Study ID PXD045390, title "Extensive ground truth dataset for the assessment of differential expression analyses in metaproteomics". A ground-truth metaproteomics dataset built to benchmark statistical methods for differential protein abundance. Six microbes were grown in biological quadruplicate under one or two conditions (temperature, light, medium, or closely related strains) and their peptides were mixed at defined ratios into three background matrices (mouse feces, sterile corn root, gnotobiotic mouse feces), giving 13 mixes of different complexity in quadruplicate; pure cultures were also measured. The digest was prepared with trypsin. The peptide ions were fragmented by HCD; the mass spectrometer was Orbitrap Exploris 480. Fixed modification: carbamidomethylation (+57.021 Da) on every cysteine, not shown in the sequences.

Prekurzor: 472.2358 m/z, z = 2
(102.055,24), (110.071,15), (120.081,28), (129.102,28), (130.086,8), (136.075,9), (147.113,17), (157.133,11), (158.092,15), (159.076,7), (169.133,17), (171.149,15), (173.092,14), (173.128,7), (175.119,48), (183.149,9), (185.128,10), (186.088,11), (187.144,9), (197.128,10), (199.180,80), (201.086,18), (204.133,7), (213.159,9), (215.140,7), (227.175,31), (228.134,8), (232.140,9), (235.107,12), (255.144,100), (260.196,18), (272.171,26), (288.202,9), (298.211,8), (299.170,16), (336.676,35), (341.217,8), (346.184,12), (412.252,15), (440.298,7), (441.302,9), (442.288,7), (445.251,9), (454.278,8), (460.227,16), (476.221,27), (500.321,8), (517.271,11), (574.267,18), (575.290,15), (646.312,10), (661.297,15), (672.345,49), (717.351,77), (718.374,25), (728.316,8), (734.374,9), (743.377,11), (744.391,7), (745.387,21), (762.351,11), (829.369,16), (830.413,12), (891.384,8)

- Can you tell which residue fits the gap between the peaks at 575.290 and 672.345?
  The difference is 97.055, which corresponds to proline (P), residue mass 97.053.

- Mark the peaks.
  175.119 is y1, 476.221 is y3, 575.290 is y4, 672.345 is y5, 336.676 is y5^2, 743.377 is y6, 201.086 is b2, 158.092 is y1-17, 102.055 is a1, 173.092 is a2

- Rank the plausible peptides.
  EAAPVWDR (0.98)
Probable co-eluting peptide: ILNALETSNNGNR [z=3] - 227.175 is b2, 341.217 is b3, 346.184 is y3, 412.252 is b4, 460.227 is y4, 574.267 is y5, 661.297 is y6, 762.351 is y7, 891.384 is y8